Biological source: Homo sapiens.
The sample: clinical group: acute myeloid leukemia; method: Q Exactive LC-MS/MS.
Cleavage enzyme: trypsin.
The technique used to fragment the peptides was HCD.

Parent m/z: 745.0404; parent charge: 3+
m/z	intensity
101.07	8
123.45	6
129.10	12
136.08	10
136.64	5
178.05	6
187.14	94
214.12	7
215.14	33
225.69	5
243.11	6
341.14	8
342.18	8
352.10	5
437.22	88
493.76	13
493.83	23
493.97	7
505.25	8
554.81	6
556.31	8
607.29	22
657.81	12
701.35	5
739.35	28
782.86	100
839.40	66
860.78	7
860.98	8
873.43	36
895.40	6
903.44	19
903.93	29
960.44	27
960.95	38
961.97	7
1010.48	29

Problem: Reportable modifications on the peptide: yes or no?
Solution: Yes. Present: carbamidomethylation on C17.

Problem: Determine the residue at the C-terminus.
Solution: R, arginine.

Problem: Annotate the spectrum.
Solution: 505.25 -> y4 | 873.43 -> y7 | 437.22 -> y7^2 | 607.29 -> y10^2 | 657.81 -> y11^2 | 739.35 -> y12^2 | 782.86 -> y13^2 | 839.40 -> y14^2 | 903.44 -> y15^2 | 960.44 -> y16^2 | 215.14 -> b2 | 556.31 -> b5 | 187.14 -> a2 | 214.12 -> int(VN) | 243.11 -> int(NQ) | 341.14 -> int(PQD) | 342.18 -> int(VNQ) | 101.07 -> imm Q | 136.08 -> imm Y

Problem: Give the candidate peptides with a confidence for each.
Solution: TIVNQISYTPQDPRDLC(cam)GR
Match confidence: 99%

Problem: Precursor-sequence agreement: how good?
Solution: The calculated value is m/z 745.0392, and the resulting error is +1.6 ppm.